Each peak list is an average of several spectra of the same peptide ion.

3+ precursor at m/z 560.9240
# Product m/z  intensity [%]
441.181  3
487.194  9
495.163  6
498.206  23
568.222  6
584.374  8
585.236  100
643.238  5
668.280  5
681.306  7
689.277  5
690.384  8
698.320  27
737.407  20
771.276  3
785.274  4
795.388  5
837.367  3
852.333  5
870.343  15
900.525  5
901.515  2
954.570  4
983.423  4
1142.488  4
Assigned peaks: 498.206 y3 +YC(+57.02)R, 585.236 y4 +S, 698.320 y5 +L, 1142.488 y9, 668.280 b5, 870.343 b7 +SD, 983.423 b8 +L, 852.333 b7-H2O, 495.163 internal YESD
Putative peptide: VEFYESDLLSYC(+57.02)R, probability 99%
Modified residues: carbamidomethylation on C12
Chemical formula: C75H109N17O25S
Intensity explained: 66%
Backbone bonds with an ion: 6 of 12
Protein: Methionine S-methyltransferase (MMT1, Q8W519)
Protein positions: 191-203
Organism: Zea mays

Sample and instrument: The sample is from Zea mays. Fragmentation by CID.